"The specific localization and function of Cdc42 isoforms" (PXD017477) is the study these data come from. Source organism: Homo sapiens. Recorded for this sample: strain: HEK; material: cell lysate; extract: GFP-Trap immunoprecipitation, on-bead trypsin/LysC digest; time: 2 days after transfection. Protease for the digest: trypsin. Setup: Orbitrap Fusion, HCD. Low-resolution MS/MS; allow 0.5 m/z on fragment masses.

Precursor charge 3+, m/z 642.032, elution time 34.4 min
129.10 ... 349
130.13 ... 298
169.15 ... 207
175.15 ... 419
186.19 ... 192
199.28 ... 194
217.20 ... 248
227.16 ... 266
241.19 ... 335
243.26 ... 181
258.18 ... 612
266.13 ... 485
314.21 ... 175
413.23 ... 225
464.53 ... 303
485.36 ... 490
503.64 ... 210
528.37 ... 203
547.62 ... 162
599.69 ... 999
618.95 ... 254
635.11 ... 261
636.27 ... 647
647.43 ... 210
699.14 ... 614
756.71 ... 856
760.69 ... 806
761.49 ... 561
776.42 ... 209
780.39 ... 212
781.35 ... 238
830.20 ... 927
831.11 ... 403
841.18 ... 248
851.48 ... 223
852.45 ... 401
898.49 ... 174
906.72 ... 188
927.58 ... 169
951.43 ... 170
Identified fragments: y4 at 528.37; y5 at 599.69; y13++ at 756.71; y15++ at 898.49; b2 at 227.16; b3 at 413.23; b12++ at 699.14; y1-H2O at 129.10; a2 at 199.28; precursor-H2O+++ at 636.27
Interpretation: EPWTIESQVRVARKPK
Confidence: 55%
Alternative assignments: n/a
Neutral mass: 1923.074 Da